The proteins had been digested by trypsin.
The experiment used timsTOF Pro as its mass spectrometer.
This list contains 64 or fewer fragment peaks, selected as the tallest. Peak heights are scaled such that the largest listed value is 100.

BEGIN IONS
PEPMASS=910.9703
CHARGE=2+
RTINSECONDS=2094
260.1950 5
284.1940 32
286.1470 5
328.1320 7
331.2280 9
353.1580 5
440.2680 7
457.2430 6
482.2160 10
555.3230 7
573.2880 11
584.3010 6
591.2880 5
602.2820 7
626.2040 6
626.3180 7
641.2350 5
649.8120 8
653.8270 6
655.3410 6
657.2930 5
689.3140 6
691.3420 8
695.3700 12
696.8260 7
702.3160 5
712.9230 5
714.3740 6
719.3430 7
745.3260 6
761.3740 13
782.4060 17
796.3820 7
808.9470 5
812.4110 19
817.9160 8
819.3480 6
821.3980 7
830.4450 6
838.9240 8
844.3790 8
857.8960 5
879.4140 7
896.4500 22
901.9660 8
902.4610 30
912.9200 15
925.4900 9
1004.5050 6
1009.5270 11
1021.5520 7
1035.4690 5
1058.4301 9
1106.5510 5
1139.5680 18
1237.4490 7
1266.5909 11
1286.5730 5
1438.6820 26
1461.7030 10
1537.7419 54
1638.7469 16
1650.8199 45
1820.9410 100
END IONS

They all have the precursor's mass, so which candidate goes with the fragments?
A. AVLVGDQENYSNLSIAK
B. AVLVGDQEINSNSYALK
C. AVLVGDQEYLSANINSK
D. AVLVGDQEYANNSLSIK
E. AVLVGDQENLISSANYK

B, AVLVGDQEINSNSYALK.

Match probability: 0.99
Fragment matches: y2 (260.1950), b3 (284.1940), y3 (331.2280), b6 (555.3230), y12(2+) (691.3420), y6 (695.3700), y7 (782.4060), b8 (812.4110), y8-NH3 (879.4140), y8 (896.4500), parent-H2O(2+) (901.9660), parent-NH3(2+) (902.4610), b9 (925.4900), y9 (1009.5270), y13 (1438.6820), y14 (1537.7419), y15 (1650.8199), parent (1820.9410)